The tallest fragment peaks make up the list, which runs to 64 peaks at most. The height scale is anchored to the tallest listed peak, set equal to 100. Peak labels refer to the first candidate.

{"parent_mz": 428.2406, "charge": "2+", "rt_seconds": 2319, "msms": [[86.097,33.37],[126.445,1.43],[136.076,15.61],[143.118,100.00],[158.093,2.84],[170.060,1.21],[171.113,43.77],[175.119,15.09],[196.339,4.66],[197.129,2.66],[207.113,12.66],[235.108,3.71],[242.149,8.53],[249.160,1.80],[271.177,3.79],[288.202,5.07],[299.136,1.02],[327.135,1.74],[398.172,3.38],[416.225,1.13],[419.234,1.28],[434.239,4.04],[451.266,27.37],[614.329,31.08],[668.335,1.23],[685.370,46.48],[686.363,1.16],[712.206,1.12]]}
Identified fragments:
| m/z | ion |
|---|---|
| 175.12 | y1+ +R |
| 288.20 | y2+ +L |
| 451.27 | y3+ +Y |
| 614.33 | y4+ +Y |
| 685.37 | y5+ +A |
| 171.11 | b2+ +GL |
| 242.15 | b3+ +A |
| 158.09 | y1-NH3+ |
| 271.18 | y2-NH3+ |
| 434.24 | y3-NH3+ |
| 668.34 | y5-NH3+ |
| 143.12 | a2+ |
| 419.23 | p-H2O++ |
| 207.11 | internal-AY-CO |
| 235.11 | internal-AY |
| 299.14 | internal-YY-CO |
| 327.14 | internal-YY |
| 398.17 | internal-AYY |
| 86.10 | imm(L/I) |
| 136.08 | imm(Y) |
Call: GLAYYLR
Confidence in the match: very strong
Calculated mass: 854.4650 Da | Precursor error: +1.9 ppm | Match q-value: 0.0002 | Measured neutral mass: 854.467 Da

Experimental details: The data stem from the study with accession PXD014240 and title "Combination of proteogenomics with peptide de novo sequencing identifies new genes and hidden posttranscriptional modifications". Sample species: Sordaria macrospora. The sample: strain: R19027 (wild type); genotype: wild type; genome: PRJNA391581; material: mycelium; time: 7 days; medium: BMM liquid medium; method: trypsin digestion, pH 8. The proteins underwent trypsin digestion.